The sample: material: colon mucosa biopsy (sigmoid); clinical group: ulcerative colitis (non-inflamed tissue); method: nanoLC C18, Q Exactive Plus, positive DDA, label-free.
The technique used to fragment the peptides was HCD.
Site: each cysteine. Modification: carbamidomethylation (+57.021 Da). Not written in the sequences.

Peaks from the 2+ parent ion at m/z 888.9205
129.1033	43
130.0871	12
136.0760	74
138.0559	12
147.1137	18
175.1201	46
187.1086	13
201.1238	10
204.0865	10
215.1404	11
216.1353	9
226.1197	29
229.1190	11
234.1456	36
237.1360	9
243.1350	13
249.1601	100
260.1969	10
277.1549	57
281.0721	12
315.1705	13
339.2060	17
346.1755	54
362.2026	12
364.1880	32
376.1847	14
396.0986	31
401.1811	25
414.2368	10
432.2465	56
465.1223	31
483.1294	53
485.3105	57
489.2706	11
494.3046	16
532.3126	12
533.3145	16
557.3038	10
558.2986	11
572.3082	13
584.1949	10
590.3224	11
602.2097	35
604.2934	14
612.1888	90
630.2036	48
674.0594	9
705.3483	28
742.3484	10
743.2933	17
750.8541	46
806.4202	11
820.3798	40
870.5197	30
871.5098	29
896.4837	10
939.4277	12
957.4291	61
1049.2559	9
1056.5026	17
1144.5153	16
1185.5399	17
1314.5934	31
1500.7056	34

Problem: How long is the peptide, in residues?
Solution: Residue count: 16.

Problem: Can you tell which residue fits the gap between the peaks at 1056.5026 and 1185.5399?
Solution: The residue matching the gap of 129.0373 is glutamate (E), residue mass 129.0426.

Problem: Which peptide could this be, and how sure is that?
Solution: YISVEEVHDDGTPTSK, 0.99

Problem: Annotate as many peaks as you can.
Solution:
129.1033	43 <y1-H2O>
130.0871	12 <y1-NH3>
136.0760	74 <imm(Y)>
138.0559	12 <?>
147.1137	18 <y1>
175.1201	46 <?>
187.1086	13 <internal SV>
201.1238	10 <internal IS>
204.0865	10 <?>
215.1404	11 <?>
216.1353	9 <y2-H2O>
226.1197	29 <?>
229.1190	11 <internal VE>
234.1456	36 <y2>
237.1360	9 <internal VH>
243.1350	13 <?>
249.1601	100 <a2>
260.1969	10 <?>
277.1549	57 <b2>
281.0721	12 <?>
315.1705	13 <?>
339.2060	17 <?>
346.1755	54 <b3-H2O>
362.2026	12 <?>
364.1880	32 <b3>
376.1847	14 <?>
396.0986	31 <?>
401.1811	25 <?>
414.2368	10 <y4-H2O>
432.2465	56 <y4>
465.1223	31 <?>
483.1294	53 <?>
485.3105	57 <?>
489.2706	11 <?>
494.3046	16 <?>
532.3126	12 <?>
533.3145	16 <?>
557.3038	10 <?>
558.2986	11 <?>
572.3082	13 <y6-H2O>
584.1949	10 <?>
590.3224	11 <y6>
602.2097	35 <?>
604.2934	14 <?>
612.1888	90 <?>
630.2036	48 <?>
674.0594	9 <?>
705.3483	28 <y7>
742.3484	10 <y14-NH3++>
743.2933	17 <?>
750.8541	46 <y14++>
806.4202	11 <?>
820.3798	40 <y8>
870.5197	30 <?>
871.5098	29 <?>
896.4837	10 <?>
939.4277	12 <y9-H2O>
957.4291	61 <y9>
1049.2559	9 <?>
1056.5026	17 <y10>
1144.5153	16 <?>
1185.5399	17 <y11>
1314.5934	31 <y12>
1500.7056	34 <y14>

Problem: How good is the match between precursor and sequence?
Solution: Expected m/z 888.9180; deviation +2.9 ppm.

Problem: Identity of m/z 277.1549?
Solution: The ion observed at m/z 277.1549 is b2. It represents the first 2 residues (YI), charge 1+.